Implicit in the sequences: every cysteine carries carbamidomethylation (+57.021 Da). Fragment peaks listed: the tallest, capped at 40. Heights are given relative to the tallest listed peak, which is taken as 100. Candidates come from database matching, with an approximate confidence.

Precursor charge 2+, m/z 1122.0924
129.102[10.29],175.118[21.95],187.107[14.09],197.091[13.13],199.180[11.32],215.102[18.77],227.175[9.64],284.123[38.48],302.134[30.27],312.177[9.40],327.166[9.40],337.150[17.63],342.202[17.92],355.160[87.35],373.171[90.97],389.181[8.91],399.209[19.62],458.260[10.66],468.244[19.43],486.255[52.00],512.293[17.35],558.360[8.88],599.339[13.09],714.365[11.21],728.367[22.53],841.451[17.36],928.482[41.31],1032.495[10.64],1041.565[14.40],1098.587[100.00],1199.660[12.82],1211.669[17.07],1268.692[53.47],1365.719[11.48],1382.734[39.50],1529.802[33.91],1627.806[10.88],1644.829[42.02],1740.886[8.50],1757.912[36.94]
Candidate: [+42.0106]-TASAILDFNGIGLSLSEISHR
Conf.: 90%
Chemical formula: C98H159N27O33; Monoisotopic mass: 2242.1594 Da; Share of listed intensity explained: 93%; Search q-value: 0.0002; Species: Prevotella intermedia; Neutral mass: 2242.170 Da; Order not shown by the fragments: T1-A2, S16-E17
Interpreted peaks:
175.118: y1
187.107: a2
197.091: b2-H2O
199.180: int IL-CO
215.102: b2
227.175: int IL
284.123: b3-H2O
302.134: b3
312.177: y2
342.202: int ILD
355.160: b4-H2O
373.171: b4
399.209: y3
458.260: a5
468.244: b5-H2O
486.255: b5
512.293: y4
599.339: b6
714.365: b7
728.367: y6
841.451: y7
928.482: y8
1032.495: b10
1041.565: y9
1098.587: y10
1211.669: y11
1268.692: y12
1365.719: y13-NH3
1382.734: y13
1529.802: y14
1627.806: y15-NH3
1644.829: y15
1740.886: y16-NH3
1757.912: y16

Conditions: Species: Prevotella intermedia ATCC 25611 = DSM 20706. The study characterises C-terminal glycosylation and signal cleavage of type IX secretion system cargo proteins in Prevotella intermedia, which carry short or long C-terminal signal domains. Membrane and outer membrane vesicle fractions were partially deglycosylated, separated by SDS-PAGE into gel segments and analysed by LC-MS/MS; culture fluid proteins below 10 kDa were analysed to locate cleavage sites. Sample details: strain: ATCC 25611; medium: brain-heart infusion and tryptic soy broth with hemin, vitamin K and cysteine; time: 24 h growth. Proteins were proteolysed with trypsin. What were the spectra measured on? Orbitrap Fusion Lumos.